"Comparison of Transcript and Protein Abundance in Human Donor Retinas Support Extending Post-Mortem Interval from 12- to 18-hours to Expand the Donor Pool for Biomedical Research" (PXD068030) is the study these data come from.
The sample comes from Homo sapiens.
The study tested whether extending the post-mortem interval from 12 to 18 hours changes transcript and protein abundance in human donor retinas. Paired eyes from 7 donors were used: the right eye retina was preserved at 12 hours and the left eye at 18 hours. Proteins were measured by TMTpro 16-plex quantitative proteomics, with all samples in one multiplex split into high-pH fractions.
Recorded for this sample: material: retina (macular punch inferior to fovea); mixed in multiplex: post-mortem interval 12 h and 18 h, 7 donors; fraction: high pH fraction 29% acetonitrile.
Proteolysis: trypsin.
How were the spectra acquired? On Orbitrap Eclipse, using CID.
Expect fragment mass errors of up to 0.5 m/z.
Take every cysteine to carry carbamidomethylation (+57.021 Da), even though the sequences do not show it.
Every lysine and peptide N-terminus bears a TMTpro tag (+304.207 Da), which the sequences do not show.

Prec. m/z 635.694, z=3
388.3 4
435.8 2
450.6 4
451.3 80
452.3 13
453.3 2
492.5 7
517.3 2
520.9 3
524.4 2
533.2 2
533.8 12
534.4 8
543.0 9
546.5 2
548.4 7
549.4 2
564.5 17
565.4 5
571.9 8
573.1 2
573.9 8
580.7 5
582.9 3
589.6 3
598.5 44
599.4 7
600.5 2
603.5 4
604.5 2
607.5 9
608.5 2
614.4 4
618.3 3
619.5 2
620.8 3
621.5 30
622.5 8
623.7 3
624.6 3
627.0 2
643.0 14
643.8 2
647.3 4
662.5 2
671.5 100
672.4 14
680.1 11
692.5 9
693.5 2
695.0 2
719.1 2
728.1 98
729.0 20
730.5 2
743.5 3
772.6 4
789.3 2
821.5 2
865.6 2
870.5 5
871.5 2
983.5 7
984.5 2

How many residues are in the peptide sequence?
A total of 11 residues.

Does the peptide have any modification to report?
No modification to report.

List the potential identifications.
* YCLELTEAGLK | 99%

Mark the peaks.
ion	m/z
y1	451.3
y1 M+1	452.3
b6-H2O^2	533.8
b6^2	543.0
y2	564.5
y2 M+1	565.4
y8-H2O^2	573.9
y8^2	582.9
b7-H2O^2	598.5
y3-H2O	603.5
y3-H2O M+1	604.5
b7^2	607.5
y3	621.5
y3 M+1	622.5
b8^2	643.0
b9^2	671.5
y4	692.5
y4 M+1	693.5
b10^2	728.1
y5	821.5
b4	870.5
b4 M+1	871.5
b5	983.5
b5 M+1	984.5

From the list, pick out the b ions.
b4, b5, b6, b7, b8, b9 and b10.